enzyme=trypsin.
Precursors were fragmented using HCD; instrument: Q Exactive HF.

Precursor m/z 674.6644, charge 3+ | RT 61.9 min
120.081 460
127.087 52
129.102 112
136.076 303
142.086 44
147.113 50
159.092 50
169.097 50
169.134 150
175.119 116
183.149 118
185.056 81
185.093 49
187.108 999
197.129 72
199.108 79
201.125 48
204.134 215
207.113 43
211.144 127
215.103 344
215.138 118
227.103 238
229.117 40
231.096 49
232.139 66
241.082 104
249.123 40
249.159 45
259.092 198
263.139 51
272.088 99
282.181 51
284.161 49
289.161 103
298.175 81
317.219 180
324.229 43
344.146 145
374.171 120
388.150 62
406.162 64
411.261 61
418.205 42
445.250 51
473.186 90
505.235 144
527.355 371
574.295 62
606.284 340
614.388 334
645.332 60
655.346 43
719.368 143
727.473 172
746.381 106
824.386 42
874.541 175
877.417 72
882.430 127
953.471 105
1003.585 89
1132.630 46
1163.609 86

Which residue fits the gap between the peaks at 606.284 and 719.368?
Gap: 113.084 | Match: leucine or isoleucine (L/I) | Residue mass: 113.084

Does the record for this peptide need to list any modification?
Negative.

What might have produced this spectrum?
1) DSSPVPEFPLAYLTSENR (99%)

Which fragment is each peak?
F immonium (120.08); y5 (606.28); Y immonium (136.08); y4 (505.24); y6 (719.37); y7 (882.43); PEF internal (374.17); y1 (175.12); y8 (953.47); y2 (289.16); b3-H2O (272.09); y10 (1163.61); b2-H2O (185.06); PLA internal (282.18); SPV internal (284.16); PEFPLA internal (655.35); y3 (418.21)

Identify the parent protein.
Carnitine O-palmitoyltransferase 2, mitochondrial (Cpt2, P52825), residues 279 to 296.